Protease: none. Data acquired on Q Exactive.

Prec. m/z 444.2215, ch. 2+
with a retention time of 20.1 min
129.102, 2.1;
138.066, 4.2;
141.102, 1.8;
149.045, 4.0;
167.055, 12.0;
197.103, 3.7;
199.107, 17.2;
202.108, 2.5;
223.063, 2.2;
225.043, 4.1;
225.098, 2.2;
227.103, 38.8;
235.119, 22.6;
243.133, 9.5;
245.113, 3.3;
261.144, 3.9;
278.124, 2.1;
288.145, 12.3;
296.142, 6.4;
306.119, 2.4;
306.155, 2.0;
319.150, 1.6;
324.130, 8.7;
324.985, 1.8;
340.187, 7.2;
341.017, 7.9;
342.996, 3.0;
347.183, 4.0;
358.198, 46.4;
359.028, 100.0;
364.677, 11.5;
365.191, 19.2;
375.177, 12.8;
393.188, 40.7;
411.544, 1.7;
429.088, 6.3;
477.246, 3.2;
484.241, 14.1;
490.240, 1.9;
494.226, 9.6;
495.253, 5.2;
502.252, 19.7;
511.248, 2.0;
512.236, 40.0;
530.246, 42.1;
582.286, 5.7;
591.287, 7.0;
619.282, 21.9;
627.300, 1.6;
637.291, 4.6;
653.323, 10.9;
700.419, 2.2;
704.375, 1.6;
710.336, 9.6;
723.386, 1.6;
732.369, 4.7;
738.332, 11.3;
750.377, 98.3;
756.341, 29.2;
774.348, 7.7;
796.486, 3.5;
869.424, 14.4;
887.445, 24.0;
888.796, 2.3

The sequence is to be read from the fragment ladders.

The uncharged mass of the precursor at m/z 444.2215 (2+) is 886.428 Da.

y series from the C-terminal end, starting value H2O + H+ (19.018):
y2 261.144: +242.126 = a gap consistent with E + L/I, or K + N
y3 358.198: +97.054 = P
y4 495.253: +137.055 = H
y5 582.286: +87.033 = S
y6 653.323: +71.037 = A
y7 750.377: +97.054 = P
Mass difference, last y ion to MH+: 137.06 = H

With a proton (1.007) as the starting point, the b ladder from the N-terminus reads:
b2 235.119: +234.112 = a gap consistent with A + Y, or F + S, or H + P
b3 306.155: +71.036 = A
b4 393.188: +87.033 = S
b5 530.246: +137.058 = H
b6 627.300: +97.054 = P
b7 756.341: +129.041 = E
The whole peptide (MH+ - H2O) lies 113.08 above the last b ion, matching L/I

HPASHPEL is the matched peptide, and its calculated mass is 886.430 Da. The ladders do not distinguish L from I.

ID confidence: firm, 99%
Labelled peaks:
197.103	int(SH-CO)
199.107	int(PE-CO)
225.098	int(SH)
227.103	int(PE)
235.119	b2
243.133	y2-H2O
261.144	y2
288.145	b3-H2O
306.155	b3
340.187	y3-H2O
358.198	y3
365.191	a4
375.177	b4-H2O
393.188	b4
477.246	y4-H2O
490.240	int(PASHP)
495.253	y4
502.252	a5
512.236	b5-H2O
530.246	b5
582.286	y5
619.282	int(PASHPE)
627.300	b6
653.323	y6
732.369	y7-H2O
738.332	b7-H2O
750.377	y7
756.341	b7